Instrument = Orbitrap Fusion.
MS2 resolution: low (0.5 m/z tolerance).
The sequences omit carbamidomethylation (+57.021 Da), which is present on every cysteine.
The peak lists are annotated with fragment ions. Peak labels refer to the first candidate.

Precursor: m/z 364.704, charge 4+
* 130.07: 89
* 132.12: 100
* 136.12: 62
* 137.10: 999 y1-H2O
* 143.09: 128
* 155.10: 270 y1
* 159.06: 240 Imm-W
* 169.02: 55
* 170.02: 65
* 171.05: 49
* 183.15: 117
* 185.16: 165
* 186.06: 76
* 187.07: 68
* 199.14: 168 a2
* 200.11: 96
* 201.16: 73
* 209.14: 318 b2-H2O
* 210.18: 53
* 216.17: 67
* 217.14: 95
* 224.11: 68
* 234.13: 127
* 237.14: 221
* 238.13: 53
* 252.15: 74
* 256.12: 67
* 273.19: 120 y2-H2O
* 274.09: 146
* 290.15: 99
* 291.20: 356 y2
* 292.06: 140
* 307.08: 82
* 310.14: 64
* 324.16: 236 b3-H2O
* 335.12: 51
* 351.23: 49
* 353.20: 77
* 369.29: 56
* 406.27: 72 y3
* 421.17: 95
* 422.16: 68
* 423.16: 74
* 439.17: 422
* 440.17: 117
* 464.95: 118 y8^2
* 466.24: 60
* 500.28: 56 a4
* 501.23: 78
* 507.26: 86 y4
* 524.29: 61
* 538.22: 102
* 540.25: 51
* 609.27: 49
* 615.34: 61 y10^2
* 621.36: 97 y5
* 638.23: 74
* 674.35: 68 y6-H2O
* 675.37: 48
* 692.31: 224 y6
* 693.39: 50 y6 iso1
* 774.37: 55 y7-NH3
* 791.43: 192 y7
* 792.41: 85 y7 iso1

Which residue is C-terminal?
Lysine (K)

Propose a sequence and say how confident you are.
ILDWHVANTDK[+8.0142]K[+8.0142] (prob. 0.99)

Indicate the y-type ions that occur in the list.
y1, y2, y3, y4, y5, y6, y7, y8 and y10.

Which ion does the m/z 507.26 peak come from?
m/z 507.26, ion y4, the last 4 residues (TDKK), charge 1+.

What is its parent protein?
Transaldolase (TALDO1, P37837), residues 193 to 204.